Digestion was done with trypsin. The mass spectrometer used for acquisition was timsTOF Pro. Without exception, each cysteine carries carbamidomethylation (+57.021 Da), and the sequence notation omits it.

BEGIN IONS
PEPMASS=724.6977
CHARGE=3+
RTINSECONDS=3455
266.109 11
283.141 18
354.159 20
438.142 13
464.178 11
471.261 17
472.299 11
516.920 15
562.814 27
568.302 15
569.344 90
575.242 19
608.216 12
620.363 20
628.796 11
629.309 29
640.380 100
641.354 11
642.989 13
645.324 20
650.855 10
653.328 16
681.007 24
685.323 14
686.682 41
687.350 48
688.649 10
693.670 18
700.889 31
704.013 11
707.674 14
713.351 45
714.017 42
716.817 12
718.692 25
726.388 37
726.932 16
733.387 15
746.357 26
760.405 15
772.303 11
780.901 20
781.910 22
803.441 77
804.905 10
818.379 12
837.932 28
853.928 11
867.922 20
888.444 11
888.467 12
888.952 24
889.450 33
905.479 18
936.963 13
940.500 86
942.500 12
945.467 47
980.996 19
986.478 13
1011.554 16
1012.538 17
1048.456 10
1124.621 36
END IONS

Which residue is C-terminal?
Arginine, written R.

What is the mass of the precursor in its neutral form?
Taking the proton mass 1.00728 off the m/z and then multiplying by 3 gives 2171.071 Da.

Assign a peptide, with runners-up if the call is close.
NPANTNCYILAHYAPSIPR 99%

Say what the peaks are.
{"b_3-17": 266.109, "b_3": 283.141, "int NCY": 438.142, "y_10^2": 562.814, "y_5": 569.344, "y_6": 640.380, "b_12^2": 685.323, "y_18^3": 686.682, "y_12^2": 700.889, "precursor-18^3": 718.692, "b_7": 772.303, "y_13^2": 780.901, "y_7": 803.441, "y_14^2": 837.932, "y_15^2": 888.444, "y_16-17^2": 936.963, "y_8": 940.500, "y_16^2": 945.467, "y_17^2": 980.996, "y_9": 1011.554, "b_9": 1048.456, "y_10": 1124.621}